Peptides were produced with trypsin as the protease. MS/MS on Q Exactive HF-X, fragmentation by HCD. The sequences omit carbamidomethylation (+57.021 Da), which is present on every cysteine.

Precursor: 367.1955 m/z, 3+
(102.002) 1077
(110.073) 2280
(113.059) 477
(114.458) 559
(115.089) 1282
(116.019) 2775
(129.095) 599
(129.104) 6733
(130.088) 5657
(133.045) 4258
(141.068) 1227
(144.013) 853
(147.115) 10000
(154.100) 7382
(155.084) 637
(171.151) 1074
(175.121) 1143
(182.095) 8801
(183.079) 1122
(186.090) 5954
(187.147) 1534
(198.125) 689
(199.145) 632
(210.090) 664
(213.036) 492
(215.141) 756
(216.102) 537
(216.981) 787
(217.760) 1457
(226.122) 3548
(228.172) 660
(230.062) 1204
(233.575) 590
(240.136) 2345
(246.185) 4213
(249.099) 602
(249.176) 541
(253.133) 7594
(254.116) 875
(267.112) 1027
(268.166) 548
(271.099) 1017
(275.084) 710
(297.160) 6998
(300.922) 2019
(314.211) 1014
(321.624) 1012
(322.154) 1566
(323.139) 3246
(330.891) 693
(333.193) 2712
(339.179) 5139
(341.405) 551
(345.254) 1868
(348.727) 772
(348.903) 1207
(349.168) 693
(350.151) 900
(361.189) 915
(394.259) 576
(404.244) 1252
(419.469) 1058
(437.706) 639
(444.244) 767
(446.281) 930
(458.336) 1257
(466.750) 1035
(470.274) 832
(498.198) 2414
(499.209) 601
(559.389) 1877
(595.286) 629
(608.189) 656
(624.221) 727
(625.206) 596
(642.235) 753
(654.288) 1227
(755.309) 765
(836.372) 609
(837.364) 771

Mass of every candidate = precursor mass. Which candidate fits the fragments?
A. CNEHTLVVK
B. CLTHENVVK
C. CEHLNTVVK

A fits best. Matched b and y ion counts: 12 for A, 5 for B and 5 for C.

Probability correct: 99%
Annotated peaks:
m/z 110.073: immonium H
m/z 129.104: y1-H2O
m/z 130.088: y1-NH3
m/z 133.045: a1
m/z 147.115: y1
m/z 228.172: y2-H2O
m/z 246.185: y2
m/z 271.099: b4++
m/z 275.084: b2
m/z 314.211: int(TLV)
m/z 321.624: b5++
m/z 345.254: y3
m/z 348.727: y6++
m/z 361.189: prec-H2O+++
m/z 404.244: y7-H2O++
m/z 458.336: y4
m/z 470.274: y8++
m/z 559.389: y5
m/z 624.221: b5-H2O
m/z 625.206: b5-NH3
m/z 642.235: b5
m/z 755.309: b6
m/z 836.372: b7-H2O
m/z 837.364: b7-NH3